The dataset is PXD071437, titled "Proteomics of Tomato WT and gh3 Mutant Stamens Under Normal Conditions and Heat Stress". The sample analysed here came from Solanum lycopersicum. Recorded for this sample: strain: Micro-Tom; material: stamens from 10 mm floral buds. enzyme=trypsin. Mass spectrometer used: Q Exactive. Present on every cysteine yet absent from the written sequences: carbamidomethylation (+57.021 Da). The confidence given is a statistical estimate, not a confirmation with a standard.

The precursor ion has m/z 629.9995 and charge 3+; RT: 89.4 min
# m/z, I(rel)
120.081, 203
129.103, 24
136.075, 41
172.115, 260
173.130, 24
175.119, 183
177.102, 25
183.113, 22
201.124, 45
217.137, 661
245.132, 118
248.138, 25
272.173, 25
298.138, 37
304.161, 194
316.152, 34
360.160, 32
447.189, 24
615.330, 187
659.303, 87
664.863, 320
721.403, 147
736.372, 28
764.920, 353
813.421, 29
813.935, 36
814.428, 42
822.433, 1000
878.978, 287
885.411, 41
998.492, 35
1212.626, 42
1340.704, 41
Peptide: MLDSIVTLLSRPEEER
Match confidence: confident
PTMs: none | Elemental formula: C80H138N22O28S | Monoisotopic mass: 1886.9772 Da | Error: -0.3 ppm | Share of listed intensity explained: 84% | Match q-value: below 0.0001 | Source protein: Importin N-terminal domain-containing protein (A0A3Q7ELJ8) | Species: Solanum lycopersicum | Order not shown by the fragments: T7-R11, P12-E14
Peak labels: 173.130 (internal SI-CO) | 175.119 (y1) | 183.113 (internal SI-H2O) | 201.124 (internal SI) | 217.137 (a2) | 245.132 (b2) | 298.138 (internal LDS-H2O) | 304.161 (y2) | 316.152 (internal LDS) | 360.160 (b3) | 447.189 (b4) | 615.330 (y10^2) | 659.303 (y5) | 664.863 (y11^2) | 721.403 (y12^2) | 764.920 (y13^2) | 813.421 (y14-H2O^2) | 822.433 (y14^2) | 878.978 (y15^2) | 885.411 (y7-NH3) | 998.492 (y8-NH3) | 1212.626 (y10-NH3)